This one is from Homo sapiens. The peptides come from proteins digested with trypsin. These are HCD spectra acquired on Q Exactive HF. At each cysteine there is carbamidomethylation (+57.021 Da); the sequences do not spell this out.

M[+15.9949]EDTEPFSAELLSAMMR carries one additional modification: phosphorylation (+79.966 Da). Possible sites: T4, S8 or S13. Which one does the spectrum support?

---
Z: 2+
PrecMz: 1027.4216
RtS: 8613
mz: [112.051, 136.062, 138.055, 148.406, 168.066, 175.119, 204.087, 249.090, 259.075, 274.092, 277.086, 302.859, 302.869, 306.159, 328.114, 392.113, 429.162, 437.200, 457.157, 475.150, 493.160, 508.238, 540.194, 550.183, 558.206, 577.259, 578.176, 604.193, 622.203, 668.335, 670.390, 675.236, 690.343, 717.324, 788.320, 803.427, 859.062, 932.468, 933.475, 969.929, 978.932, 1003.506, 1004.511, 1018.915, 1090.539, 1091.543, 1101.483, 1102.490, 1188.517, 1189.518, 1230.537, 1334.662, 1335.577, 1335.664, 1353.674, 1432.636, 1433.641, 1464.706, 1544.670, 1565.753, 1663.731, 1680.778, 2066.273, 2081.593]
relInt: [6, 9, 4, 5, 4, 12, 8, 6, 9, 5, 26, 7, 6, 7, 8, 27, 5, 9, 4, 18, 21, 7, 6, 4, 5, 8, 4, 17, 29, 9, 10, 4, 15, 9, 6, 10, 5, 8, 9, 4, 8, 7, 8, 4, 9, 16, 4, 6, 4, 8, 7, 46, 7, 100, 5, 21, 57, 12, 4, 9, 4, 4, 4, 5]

Modified at S13: M[+15.9949]EDTEPFSAELLS[+79.9663]AMMR. The evidence from y5 at 675.236, y6 at 788.320 and y9 at 1101.483 fits S13 and not S8. Looking at b4 at 493.160, b5 at 622.203 and y12 at 1432.636, the match is with S13, not with T4.

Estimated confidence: confident
Matched peaks: 175.119 = y1 +R, 306.159 = y2 +M, 437.200 = y3 +M, 508.238 = y4 +A, 675.236 = y5 +S[+79.9663], 788.320 = y6 +L, 1101.483 = y9 +AEL, 1188.517 = y10 +S, 1335.577 = y11 +F, 1432.636 = y12 +P, 277.086 = b2 +M[+15.9949]E, 392.113 = b3 +D, 493.160 = b4 +T, 622.203 = b5 +E, 577.259 = y5-H3PO4, 690.343 = y6-H3PO4, 803.427 = y7-H3PO4, 932.468 = y8-H3PO4, 1003.506 = y9-H3PO4, 1090.539 = y10-H3PO4, 1334.662 = y12-H3PO4, 259.075 = b2-H2O, 328.114 = b3-CH4SO, 429.162 = b4-CH4SO, 475.150 = b4-H2O, 558.206 = b5-CH4SO, 604.193 = b5-H2O, 249.090 = a2, 1018.915 = prec-NH3(2+), 933.475 = y8-H3PO4 isotope, 1004.511 = y9-H3PO4 isotope